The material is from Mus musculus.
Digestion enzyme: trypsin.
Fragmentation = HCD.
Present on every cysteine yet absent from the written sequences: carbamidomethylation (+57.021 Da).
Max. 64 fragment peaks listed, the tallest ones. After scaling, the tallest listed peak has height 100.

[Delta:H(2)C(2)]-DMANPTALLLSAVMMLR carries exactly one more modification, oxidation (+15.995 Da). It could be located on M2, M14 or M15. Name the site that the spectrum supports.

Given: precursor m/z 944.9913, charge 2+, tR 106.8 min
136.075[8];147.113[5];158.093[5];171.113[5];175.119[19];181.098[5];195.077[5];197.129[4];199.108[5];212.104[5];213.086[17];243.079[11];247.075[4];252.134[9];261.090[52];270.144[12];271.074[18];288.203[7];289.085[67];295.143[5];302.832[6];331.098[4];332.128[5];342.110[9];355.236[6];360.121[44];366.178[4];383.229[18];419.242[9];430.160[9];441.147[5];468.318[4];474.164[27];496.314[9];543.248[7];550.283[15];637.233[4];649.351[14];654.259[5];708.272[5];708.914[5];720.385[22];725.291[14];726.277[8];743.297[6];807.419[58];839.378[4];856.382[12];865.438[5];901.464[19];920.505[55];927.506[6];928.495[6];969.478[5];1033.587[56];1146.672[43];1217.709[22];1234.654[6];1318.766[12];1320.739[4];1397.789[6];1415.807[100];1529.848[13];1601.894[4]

ion(s): b2 at 289.085, y7 at 807.419 and y13 at 1415.807 | fits: M2 | does not fit: M14. A modification at M2 accounts for b2 at 289.085, y7 at 807.419 and y13 at 1415.807, whereas one at M15 does not. The site is M2: [Delta:H(2)C(2)]-DM[Oxidation]ANPTALLLSAVMMLR.

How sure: 0.85
Peak labels: y1-NH3 = 158.093; int. AV = 171.113; y1 = 175.119; int. PT-H2O = 181.098; int. PT = 199.108; int. NP = 212.104; int. PTA-H2O = 252.134; a2 = 261.090; int. PTA = 270.144; b2-H2O = 271.074; y2 = 288.203; b2 = 289.085; a3 = 332.128; b3-H2O = 342.110; b3 = 360.121; int. PTAL = 383.229; y3 = 419.242; b4 = 474.164; int. PTALL = 496.314; y4 = 550.283; y5 = 649.351; b6-H2O = 654.259; y6 = 720.385; b7-H2O = 725.291; b7-NH3 = 726.277; b7 = 743.297; y7 = 807.419; b8 = 856.382; y8 = 920.505; b9 = 969.478; y9 = 1033.587; y10 = 1146.672; y11 = 1217.709; y12 = 1318.766; y13-H2O = 1397.789; y13 = 1415.807; y14 = 1529.848